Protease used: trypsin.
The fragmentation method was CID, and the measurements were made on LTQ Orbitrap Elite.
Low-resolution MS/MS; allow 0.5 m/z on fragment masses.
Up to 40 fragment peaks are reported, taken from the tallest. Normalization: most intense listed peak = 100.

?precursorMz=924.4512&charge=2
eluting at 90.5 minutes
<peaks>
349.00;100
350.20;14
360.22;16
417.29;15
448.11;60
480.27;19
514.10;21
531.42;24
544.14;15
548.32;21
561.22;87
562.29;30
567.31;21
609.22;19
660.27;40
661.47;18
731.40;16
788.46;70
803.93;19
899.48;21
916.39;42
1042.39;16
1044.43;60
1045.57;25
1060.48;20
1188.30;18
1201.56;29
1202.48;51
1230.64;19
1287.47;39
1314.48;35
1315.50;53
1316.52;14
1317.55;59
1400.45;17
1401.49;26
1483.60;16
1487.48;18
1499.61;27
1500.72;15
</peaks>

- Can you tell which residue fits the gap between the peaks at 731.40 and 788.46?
  The observed gap, 57.06, agrees with the residue mass of glycine (G), 57.02.

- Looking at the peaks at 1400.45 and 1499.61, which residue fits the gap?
  Gap of 99.16 observed, consistent with residue mass 99.07 for valine (V).

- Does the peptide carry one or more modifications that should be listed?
  Negative.

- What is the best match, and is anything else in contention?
  SQEGESWQQGAVLVSSR (confident, 99%)

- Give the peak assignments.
  349.00: y3 | 561.22: y5 | 788.46: y8 | 1044.43: y10 | 448.11: y4 | 1317.55: y12 | 916.39: y9 | 660.27: y6 | 1287.47: b12 | 562.29: y5 M+1 | 1499.61: b14 | 1045.57: y10 M+1 | 899.48: y9-NH3 | 514.10: b5-NH3 | 1230.64: y11 | 1188.30: b11 | 661.47: y6 M+1 | 1400.45: b13 | 731.40: y7 | 1042.39: b9-H2O | 1500.72: b14 M+1 | 544.14: y5-NH3 | 350.20: y3 M+1

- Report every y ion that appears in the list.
  y3, y4, y5, y6, y7, y8, y9, y10, y11 and y12.